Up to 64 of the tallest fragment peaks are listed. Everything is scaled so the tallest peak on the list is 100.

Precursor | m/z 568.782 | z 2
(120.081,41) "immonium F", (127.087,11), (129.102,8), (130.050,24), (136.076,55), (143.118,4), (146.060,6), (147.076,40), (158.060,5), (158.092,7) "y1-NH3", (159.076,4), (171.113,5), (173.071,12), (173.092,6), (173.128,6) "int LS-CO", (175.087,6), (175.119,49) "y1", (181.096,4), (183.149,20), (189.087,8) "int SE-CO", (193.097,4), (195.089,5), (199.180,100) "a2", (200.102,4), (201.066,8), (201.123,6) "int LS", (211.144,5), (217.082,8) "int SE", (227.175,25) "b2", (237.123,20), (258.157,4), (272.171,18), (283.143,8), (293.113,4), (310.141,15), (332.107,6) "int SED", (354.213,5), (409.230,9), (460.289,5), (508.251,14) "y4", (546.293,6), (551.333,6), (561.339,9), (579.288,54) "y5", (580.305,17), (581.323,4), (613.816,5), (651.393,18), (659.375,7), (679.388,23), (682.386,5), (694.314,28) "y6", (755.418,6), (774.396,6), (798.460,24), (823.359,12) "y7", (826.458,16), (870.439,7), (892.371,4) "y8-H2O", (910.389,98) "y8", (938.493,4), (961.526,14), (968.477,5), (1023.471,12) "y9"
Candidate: LLSEDAGFER
ID confidence: 0.99
Chemical formula: C49H77N13O18 | Calculated monoisotopic mass: 1135.5510 Da | Explained intensity: 49% | Backbone bonds with an ion: 7 of 9 | Protein match: Uncharacterized protein (PTSG_11553, F2TVP2)

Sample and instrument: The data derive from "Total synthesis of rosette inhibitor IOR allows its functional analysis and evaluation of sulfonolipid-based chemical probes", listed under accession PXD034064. Proteolysis: trypsin.